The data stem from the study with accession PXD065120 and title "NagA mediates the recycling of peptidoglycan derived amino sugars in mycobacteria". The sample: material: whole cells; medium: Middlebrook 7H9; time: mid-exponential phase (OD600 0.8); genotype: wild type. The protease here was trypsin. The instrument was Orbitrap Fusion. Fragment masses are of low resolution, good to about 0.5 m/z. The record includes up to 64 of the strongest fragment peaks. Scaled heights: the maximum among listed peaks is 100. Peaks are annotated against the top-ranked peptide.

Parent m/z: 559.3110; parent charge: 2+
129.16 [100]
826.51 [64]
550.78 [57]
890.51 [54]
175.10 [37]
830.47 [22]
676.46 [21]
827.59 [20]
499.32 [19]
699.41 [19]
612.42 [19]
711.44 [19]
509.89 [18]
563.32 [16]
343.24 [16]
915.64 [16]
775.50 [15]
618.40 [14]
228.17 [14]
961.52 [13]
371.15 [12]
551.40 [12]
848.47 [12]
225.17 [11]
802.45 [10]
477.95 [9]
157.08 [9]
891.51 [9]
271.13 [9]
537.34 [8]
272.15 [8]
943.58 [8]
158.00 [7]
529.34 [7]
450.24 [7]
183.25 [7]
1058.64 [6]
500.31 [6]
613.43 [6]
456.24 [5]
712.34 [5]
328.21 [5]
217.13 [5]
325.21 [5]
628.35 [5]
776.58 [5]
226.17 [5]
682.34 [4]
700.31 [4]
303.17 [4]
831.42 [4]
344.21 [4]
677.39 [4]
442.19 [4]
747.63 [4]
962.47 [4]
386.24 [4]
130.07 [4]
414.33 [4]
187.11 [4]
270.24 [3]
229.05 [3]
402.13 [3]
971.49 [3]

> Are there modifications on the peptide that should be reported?
Modifications to report: none.

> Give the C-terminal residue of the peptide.
R = arginine.

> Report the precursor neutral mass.
(m/z − 1.00728) × 2 = 1116.607 Da.

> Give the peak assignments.
- 175.10: y1 +R
- 618.40: y6
- 848.47: y8 +TE
- 961.52: y9 +I
- 371.15: b3 +RIT
- 500.31: b4 +E
- 628.35: b6 +GA
- 699.41: b7 +A
- 830.47: b8 +M
- 157.08: y1-H2O
- 682.34: b7-NH3
- 129.16: a1
- 343.24: a3
- 529.34: a5
- 802.45: a8
- 700.31: b7 isotope
- 962.47: y9 isotope

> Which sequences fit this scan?
RITEGAAMIR
Confidence in the match: high
Runners-up: none found